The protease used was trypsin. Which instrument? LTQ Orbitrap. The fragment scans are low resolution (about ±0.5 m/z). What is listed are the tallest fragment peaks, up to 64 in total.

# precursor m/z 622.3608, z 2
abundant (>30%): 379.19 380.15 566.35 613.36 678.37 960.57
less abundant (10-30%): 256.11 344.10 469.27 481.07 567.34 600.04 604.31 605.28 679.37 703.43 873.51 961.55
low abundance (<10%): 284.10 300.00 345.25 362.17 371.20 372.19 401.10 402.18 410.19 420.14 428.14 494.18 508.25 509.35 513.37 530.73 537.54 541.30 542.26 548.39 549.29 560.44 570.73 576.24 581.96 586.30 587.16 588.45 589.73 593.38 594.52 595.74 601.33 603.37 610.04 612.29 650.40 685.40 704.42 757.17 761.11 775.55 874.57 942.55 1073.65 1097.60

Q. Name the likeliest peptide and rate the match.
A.
* [Carbamidomethyl]-LISGIHPPPQK	very likely

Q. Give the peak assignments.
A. 256.11 [a2], 371.20 [b3], 372.19 [y3], 410.19 [b4-H2O], 469.27 [y4], 481.07 [y9++], 513.37 [a5], 537.54 [y10++], 541.30 [b5], 566.35 [y5], 567.34 [y5 M+1], 613.36 [precursor-H2O++], 650.40 [a6], 678.37 [b6], 679.37 [b6 M+1], 685.40 [y6-H2O], 703.43 [y6], 704.42 [y6 M+1], 775.55 [b7], 873.51 [y8], 874.57 [y8 M+1], 942.55 [y9-H2O], 960.57 [y9], 961.55 [y9 M+1], 1073.65 [y10], 1097.60 [b10]

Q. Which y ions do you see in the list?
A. y3, y4, y5, y6, y8, y9 and y10.